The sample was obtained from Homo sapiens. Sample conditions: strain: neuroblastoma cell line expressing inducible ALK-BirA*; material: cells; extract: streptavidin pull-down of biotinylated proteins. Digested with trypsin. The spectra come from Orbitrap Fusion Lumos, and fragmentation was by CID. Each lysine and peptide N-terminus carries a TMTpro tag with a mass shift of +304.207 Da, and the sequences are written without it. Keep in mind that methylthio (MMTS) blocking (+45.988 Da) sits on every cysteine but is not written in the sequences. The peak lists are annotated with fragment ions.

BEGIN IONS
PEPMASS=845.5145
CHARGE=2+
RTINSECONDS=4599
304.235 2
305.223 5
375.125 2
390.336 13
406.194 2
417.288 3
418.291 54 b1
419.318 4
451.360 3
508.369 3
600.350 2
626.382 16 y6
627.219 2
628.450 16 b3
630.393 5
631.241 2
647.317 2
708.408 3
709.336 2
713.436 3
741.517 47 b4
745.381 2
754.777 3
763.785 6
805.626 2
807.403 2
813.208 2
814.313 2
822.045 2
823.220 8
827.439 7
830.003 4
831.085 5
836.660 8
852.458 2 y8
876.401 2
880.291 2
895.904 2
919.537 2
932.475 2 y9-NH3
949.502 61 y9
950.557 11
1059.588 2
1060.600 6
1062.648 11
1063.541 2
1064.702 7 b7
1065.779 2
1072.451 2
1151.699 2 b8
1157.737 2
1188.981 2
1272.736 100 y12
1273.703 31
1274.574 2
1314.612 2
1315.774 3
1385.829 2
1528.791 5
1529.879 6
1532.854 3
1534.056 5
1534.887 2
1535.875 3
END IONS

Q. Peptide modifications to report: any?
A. The answer is no.

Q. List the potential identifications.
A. LPLLPPESPGPLR
Confidence in the match: very high
Could also be: nothing close

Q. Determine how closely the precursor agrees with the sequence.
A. Calculation gives m/z 845.5148, hence an error of -0.3 ppm.

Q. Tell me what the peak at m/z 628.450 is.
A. You are looking at b3 at m/z 628.450, which corresponds to the first 3 residues (LPL), charge 1+.